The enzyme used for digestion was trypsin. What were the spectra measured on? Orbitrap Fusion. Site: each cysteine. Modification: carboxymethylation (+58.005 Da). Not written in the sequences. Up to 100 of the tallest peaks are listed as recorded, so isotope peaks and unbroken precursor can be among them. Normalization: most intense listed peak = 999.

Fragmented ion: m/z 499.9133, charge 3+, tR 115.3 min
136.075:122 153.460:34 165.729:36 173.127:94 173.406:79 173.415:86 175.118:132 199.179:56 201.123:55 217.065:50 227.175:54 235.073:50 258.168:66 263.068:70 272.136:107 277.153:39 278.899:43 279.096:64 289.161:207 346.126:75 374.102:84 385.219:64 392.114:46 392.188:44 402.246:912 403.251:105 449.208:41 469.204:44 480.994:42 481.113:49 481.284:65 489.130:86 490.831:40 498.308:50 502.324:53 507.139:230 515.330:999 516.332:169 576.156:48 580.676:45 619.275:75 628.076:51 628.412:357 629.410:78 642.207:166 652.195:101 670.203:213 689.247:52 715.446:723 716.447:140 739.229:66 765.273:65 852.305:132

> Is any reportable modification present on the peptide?
No, none.

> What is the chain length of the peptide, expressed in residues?
The peptide is 12 residues long.

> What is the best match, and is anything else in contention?
CTEDYLSLILNR - 99%

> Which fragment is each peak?
175.118 = y1, 289.161 = y2, 402.246 = y3, 515.330 = y4, 258.168 = y4(2+), 628.412 = y5, 715.446 = y6, 263.068 = b2, 392.114 = b3, 507.139 = b4, 670.203 = b5, 272.136 = y2-NH3, 385.219 = y3-NH3, 498.308 = y4-NH3, 374.102 = b3-H2O, 489.130 = b4-H2O, 652.195 = b5-H2O, 765.273 = b6-H2O, 852.305 = b7-H2O, 235.073 = a2, 642.207 = a5, 173.127 = LS-CO internal, 199.179 = LI-CO internal, 201.123 = LS internal, 227.175 = LI internal, 277.153 = YL internal, 279.096 = DY internal, 346.126 = TED internal, 136.075 = Imm-Y, 403.251 = y3 isotope, 516.332 = y4 isotope, 629.410 = y5 isotope, 716.447 = y6 isotope

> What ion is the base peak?
m/z 515.330 is due to y4, that is, the last 4 residues (ILNR), charge 1+.

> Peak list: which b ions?
b2, b3, b4 and b5.

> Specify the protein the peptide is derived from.
Albumin (ALB, P02769, Bos taurus), residues 471 to 482.